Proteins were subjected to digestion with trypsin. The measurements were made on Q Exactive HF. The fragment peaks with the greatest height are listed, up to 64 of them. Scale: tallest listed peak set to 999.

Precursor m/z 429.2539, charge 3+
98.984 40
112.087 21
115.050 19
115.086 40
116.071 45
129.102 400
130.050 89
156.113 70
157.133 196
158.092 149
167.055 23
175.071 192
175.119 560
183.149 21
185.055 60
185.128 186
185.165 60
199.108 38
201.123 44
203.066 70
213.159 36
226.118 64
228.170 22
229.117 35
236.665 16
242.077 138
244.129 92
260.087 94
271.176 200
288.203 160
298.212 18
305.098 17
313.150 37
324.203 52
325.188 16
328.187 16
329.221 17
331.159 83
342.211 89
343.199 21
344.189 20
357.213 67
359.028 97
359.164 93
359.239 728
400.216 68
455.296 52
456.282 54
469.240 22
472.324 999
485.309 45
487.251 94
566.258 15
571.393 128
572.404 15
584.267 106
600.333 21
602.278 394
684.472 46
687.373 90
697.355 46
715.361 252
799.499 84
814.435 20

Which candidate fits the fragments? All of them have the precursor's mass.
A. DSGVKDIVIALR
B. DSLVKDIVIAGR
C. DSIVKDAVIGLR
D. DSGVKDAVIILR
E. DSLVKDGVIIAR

A
Matched b and y ions by option: 15 for A, 2 for B, 3 for C, 9 for D and 8 for E.

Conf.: 99%
Assigned peaks:
- 112.087: imm. R-NH3
- 157.133: IA-CO internal
- 158.092: y1-NH3
- 175.071: a2
- 175.119: y1
- 185.055: b2-H2O
- 185.128: IA internal
- 185.165: IV-CO internal
- 201.123: DI-CO internal
- 203.066: b2
- 213.159: IV internal
- 228.170: VK internal
- 229.117: DI internal
- 236.665: y4²⁺
- 242.077: b3-H2O
- 244.129: b5²⁺
- 260.087: b3
- 271.176: y2-NH3
- 288.203: y2
- 298.212: IAL internal
- 328.187: DIV internal
- 342.211: y3-NH3
- 343.199: VKD internal
- 357.213: KDI internal
- 359.239: y3
- 400.216: GVKD internal
- 455.296: y4-NH3
- 456.282: VKDI internal
- 469.240: b5-H2O
- 472.324: y4
- 487.251: b5
- 571.393: y5
- 584.267: b6-H2O
- 602.278: b6
- 684.472: y6
- 697.355: b7-H2O
- 715.361: b7
- 799.499: y7
- 814.435: b8